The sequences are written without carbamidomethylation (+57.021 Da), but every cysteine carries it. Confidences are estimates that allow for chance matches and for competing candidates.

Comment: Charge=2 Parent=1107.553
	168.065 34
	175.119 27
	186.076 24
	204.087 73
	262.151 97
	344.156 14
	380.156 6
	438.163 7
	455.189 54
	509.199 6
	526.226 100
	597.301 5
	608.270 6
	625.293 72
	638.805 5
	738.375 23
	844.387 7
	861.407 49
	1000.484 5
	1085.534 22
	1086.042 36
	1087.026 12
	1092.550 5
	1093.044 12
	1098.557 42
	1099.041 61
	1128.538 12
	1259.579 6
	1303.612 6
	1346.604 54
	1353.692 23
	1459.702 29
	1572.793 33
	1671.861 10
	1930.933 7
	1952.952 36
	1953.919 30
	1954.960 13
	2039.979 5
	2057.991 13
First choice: [Gln->pyro-Glu]-QTNQAVLISMQRPGSQTESR (prob. 0.90)
PTMs: cyclisation to pyroglutamate on the N-terminus
Formula: C90H152N30O33S
Theoretical neutral mass: 2213.0859 Da
Intensity explained: 73%
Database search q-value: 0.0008
Protein's organism: Dreissena polymorpha
Neutral mass: 2213.091 Da
Residues whose order the peaks leave open: Q1-Q4, I8-S9, M10-R12, P13-E18
Fragment ions: 175.119 -> y1 | 262.151 -> y2 | 344.156 -> int(TNQ) | 438.163 -> b4-NH3 | 455.189 -> b4 | 509.199 -> b5-NH3 | 526.226 -> b5 | 597.301 -> a6 | 608.270 -> b6-NH3 | 625.293 -> b6 | 638.805 -> y11(2+) | 738.375 -> b7 | 844.387 -> y8-NH3 | 861.407 -> y8 | 1000.484 -> y9-NH3 | 1098.557 -> precursor-H2O(2+) | 1099.041 -> precursor-NH3(2+) | 1128.538 -> y10-NH3 | 1259.579 -> y11-NH3 | 1346.604 -> y12-NH3 | 1353.692 -> b12 | 1459.702 -> y13-NH3 | 1572.793 -> y14-NH3 | 1671.861 -> y15-NH3 | 1952.952 -> b18 | 2039.979 -> b19

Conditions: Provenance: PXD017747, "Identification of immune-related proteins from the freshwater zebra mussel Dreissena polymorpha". Derived from Dreissena polymorpha. Protein cleavage by trypsin. Note that the instrument was Q Exactive HF.